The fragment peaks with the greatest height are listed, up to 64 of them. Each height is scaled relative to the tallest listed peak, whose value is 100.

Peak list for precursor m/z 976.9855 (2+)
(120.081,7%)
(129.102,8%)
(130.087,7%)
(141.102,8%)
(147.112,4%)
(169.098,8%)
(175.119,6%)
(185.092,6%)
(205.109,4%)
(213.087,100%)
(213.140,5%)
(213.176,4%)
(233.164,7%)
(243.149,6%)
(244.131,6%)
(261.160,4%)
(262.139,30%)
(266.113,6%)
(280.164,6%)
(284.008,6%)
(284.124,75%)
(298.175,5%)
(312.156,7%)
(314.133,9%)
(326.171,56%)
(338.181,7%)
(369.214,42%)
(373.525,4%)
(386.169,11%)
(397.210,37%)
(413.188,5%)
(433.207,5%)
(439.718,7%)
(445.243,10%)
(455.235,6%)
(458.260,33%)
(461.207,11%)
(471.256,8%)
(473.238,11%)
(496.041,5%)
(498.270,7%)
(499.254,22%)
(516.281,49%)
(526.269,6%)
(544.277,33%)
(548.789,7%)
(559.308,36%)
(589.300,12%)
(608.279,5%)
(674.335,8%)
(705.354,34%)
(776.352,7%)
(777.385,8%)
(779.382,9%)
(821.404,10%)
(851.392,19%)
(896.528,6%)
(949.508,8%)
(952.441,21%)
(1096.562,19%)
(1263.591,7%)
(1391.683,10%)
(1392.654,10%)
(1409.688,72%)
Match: APDLFPTDFKFDTPVDK, probability 0.99
Modified residues: none
Mass error: -0.2 ppm
Backbone bonds with an ion: 12 of 16
Protein match: Transcription initiation factor IIB (GTF2B, Q00403)
Protein's organism: Homo sapiens
Residues the ladder does not order: A1-P2, P6-D8, P14-V15
Annotation: F immonium at 120.081 | y1-H2O at 129.102 | y1-NH3 at 130.087 | a2 at 141.102 | y1 at 147.112 | b2 at 169.098 | int PD-CO at 185.092 | int PD at 213.087 | int LF-CO at 233.164 | y2-H2O at 244.131 | int LF at 261.160 | y2 at 262.139 | b3-H2O at 266.113 | int TPV-H2O at 280.164 | b3 at 284.124 | int TPV at 298.175 | int PVD at 312.156 | int PTD at 314.133 | int PDL at 326.171 | a4 at 369.214 | b4 at 397.210 | y4 at 458.260 | int FPTD at 461.207 | int PDLF at 473.238 | a5 at 516.281 | b5-H2O at 526.269 | b5 at 544.277 | y9²⁺ at 548.789 | y5 at 559.308 | int PTDFK at 589.300 | y6 at 674.335 | y12²⁺ at 705.354 | y7 at 821.404 | y8 at 949.508 | y9 at 1096.562 | y12-H2O at 1391.683 | y12-NH3 at 1392.654 | y12 at 1409.688

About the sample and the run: The biological source of the sample is Homo sapiens. The sample was digested using trypsin. For these spectra the fragmentation method was HCD.